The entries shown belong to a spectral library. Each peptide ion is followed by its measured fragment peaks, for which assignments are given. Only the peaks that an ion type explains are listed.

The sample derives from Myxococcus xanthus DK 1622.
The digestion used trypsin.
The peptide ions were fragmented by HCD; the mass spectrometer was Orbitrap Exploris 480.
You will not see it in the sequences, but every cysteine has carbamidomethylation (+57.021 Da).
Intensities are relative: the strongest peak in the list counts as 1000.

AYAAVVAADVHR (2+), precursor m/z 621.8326
767.416=1000 (y7)
668.347=598 (y6)
306.145=535 (b3)
866.483=415 (y8)
377.180=301 (b4)
1008.561=260 (y10)
597.310=255 (y5)
937.521=232 (y9)
476.250=170 (b5)
411.247=145 (y3)
448.259=99 (a5)
405.214=89 (int(YAAV))
526.273=82 (y4)
504.789=65 (y10²⁺)
469.271=62 (y9²⁺)
349.190=59 (a4)
575.320=50 (b6)
384.213=41 (y7²⁺)
433.749=38 (y8²⁺)
557.304=37 (b6-H2O)
612.821=31 (precursor-H2O²⁺)
312.180=28 (y2)
Conf.: near certain